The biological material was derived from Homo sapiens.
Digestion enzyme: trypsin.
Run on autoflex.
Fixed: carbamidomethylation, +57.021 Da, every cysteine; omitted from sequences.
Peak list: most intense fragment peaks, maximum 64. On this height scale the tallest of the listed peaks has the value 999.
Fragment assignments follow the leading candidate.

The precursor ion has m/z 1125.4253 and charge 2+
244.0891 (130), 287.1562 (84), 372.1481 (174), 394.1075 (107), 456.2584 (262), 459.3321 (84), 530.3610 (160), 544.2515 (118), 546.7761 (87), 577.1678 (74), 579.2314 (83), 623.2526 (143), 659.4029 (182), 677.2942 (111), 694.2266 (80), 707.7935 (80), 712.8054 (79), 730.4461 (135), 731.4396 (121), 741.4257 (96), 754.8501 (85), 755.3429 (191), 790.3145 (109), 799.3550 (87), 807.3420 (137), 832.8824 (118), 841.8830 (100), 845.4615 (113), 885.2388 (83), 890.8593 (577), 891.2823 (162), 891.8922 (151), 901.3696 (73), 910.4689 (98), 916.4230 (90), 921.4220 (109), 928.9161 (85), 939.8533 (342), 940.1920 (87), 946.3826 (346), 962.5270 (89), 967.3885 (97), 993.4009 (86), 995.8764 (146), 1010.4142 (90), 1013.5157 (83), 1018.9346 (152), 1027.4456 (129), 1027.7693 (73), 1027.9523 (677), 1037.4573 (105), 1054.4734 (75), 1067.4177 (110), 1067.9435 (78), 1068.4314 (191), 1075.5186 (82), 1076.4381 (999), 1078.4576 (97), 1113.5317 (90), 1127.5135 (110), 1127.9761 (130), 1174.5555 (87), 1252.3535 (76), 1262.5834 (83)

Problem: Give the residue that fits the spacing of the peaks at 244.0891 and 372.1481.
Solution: The difference is 128.0590, which corresponds to glutamine (Q), residue mass 128.0586.

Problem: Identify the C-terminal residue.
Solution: Lysine, written K.

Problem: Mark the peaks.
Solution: y4 459.3321, y5 530.3610, y6 659.4029, y7 730.4461, y8 845.4615, y10 1075.5186, y17^2 939.8533, b2 244.0891, b3 372.1481, y17-98^2 890.8593, y19-98^2 1018.9346, b8-98 891.2823, parent-98^2 1076.4381

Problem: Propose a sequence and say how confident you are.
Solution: DQQPS[+79.9663]GS[+79.9663]EGEDDDAEAALKK [secure]

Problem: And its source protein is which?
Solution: THUMP domain-containing protein 1 (THUMPD1, Q9NXG2), residues 82 to 101.

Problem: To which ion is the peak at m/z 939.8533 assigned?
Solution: What appears at m/z 939.8533 is y17^2, namely the last 17 residues (PSGSEGEDDDAEAALKK), charge 2+.